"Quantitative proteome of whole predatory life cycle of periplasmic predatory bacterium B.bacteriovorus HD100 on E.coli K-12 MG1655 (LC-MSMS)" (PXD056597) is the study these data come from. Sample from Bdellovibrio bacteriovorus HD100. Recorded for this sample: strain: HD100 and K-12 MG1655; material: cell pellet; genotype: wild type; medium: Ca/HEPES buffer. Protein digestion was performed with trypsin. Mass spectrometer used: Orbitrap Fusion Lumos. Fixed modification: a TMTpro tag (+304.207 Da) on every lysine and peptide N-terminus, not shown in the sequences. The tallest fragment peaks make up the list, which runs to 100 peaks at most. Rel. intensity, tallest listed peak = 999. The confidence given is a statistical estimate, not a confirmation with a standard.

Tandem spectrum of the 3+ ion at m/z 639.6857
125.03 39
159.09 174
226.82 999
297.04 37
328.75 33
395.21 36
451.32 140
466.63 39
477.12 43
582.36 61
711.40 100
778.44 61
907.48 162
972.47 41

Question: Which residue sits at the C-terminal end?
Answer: It is lysine (K).

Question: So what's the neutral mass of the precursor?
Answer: A neutral mass of 1916.035 Da follows from (m/z − 1.00728) × 3.

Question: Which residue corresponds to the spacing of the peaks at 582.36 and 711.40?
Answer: The interval measures 129.04 and matches glutamate (E), residue mass 129.04.

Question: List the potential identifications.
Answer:
  WSLSEWLEMK: firm

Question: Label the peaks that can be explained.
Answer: y1 +K (451.32) | y2 +M (582.36) | y3 +E (711.40) | b4 (778.44) | b5 +E (907.48) | immonium W (159.09)